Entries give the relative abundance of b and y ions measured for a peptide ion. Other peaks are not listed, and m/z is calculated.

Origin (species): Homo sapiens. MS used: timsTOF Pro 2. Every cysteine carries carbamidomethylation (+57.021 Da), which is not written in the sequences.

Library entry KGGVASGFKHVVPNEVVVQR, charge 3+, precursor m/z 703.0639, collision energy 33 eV
1. 402.246	628 <y3>
2. 413.251	414 <b5>
3. 470.764	571 <y8^2+>
4. 485.267	871 <b10^2+>
5. 501.314	200 <y4>
6. 534.801	999 <b11^2+>
7. 584.335	514 <b12^2+>
8. 600.383	314 <y5>
9. 704.373	528 <b8>
10. 843.468	371 <y7>
11. 940.521	614 <y8>
12. 990.045	728 <y19^2+>
13. 1039.589	500 <y9>
14. 1138.658	371 <y10>

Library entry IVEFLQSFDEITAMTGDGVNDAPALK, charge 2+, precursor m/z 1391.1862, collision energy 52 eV
1. 428.287	999 <y4>
2. 489.271	383 <b4>
3. 499.324	383 <y5>
4. 602.355	340 <b5>
5. 614.351	425 <y6>
6. 728.394	404 <y7>
7. 730.413	361 <b6>
8. 817.445	191 <b7>
9. 884.484	248 <y9>
10. 964.514	191 <b8>
11. 999.511	262 <y10>
12. 1056.532	234 <y11>
13. 1079.541	170 <b9>
14. 1157.580	701 <y12>
15. 1208.583	390 <b10>
16. 1288.620	248 <y13>
17. 1321.667	404 <b11>
18. 1359.657	262 <y14>
19. 1422.715	475 <b12>
20. 1460.705	177 <y15>
21. 1493.752	411 <b13>

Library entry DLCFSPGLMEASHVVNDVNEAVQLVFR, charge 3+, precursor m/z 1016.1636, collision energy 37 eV
1. 389.149	356 <b3>
2. 421.256	83 <y3>
3. 536.217	182 <b4>
4. 623.249	999 <b5>
5. 645.346	379 <y11^2+>
6. 662.398	280 <y5>
7. 761.467	151 <y6>
8. 822.381	235 <b15^2+>
9. 832.504	257 <y7>
10. 890.408	76 <b8>
11. 913.481	83 <y16^2+>
12. 936.916	227 <b17^2+>
13. 986.451	182 <b18^2+>
14. 1013.521	340 <y18^2+>
15. 1021.448	98 <b9>
16. 1043.472	76 <b19^2+>
17. 1079.042	91 <y19^2+>
18. 1135.583	333 <y20^2+>
19. 1143.512	325 <b21^2+>
20. 1164.094	76 <y21^2+>
21. 1174.658	98 <y10>
22. 1212.621	628 <y22^2+>
23. 1256.137	265 <y23^2+>
24. 1257.075	182 <b23^2+>
25. 1329.671	98 <y24^2+>
26. 1403.728	83 <y12>
27. 1409.686	242 <y25^2+>

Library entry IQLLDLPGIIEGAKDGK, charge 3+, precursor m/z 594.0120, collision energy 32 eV
1. 242.150	999 <b2>
2. 355.234	156 <b3>
3. 518.293	298 <y5>
4. 542.803	882 <y11^2+>
5. 575.315	726 <y6>
6. 583.345	636 <b5>
7. 599.346	493 <y12^2+>
8. 696.429	130 <b6>
9. 704.357	169 <y7>
10. 769.943	130 <y15^2+>
11. 817.441	506 <y8>
12. 850.503	221 <b8>
13. 987.547	337 <y10>
14. 1084.600	402 <y11>
15. 1312.711	143 <y13>

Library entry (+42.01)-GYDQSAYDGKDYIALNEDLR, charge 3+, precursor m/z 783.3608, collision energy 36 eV
1. 288.203	297 <y2>
2. 323.661	437 <y5^2+>
3. 380.203	351 <y6^2+>
4. 403.230	617 <y3>
5. 472.264	601 <y8^2+>
6. 532.273	367 <y4>
7. 553.796	382 <y9^2+>
8. 593.220	328 <b5>
9. 621.749	453 <b11^2+>
10. 646.315	804 <y5>
11. 664.257	195 <b6>
12. 675.357	195 <y11^2+>
13. 703.281	234 <b12^2+>
14. 703.867	328 <y12^2+>
15. 759.400	562 <y6>
16. 761.381	273 <y13^2+>
17. 795.341	187 <b14^2+>
18. 830.437	999 <y7>
19. 842.912	156 <y14^2+>
20. 878.431	258 <y15^2+>
21. 943.521	375 <y8>
22. 999.369	86 <b9>
23. 1106.584	297 <y9>
24. 1127.464	78 <b10>
25. 1221.611	195 <y10>
26. 1242.491	211 <b11>
27. 1349.706	109 <y11>
28. 1405.554	460 <b12>
29. 1406.727	101 <y12>
30. 1518.638	180 <b13>

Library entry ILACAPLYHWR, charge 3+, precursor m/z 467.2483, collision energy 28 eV
1. 227.175	135 <b2>
2. 361.198	259 <y2>
3. 387.706	335 <y5^2+>
4. 436.232	416 <y6^2+>
5. 458.243	146 <b4>
6. 471.751	642 <y7^2+>
7. 498.257	842 <y3>
8. 551.766	535 <y8^2+>
9. 661.320	999 <y4>
10. 774.405	561 <y5>
11. 871.457	842 <y6>
12. 942.494	421 <y7>
13. 1102.525	189 <y8>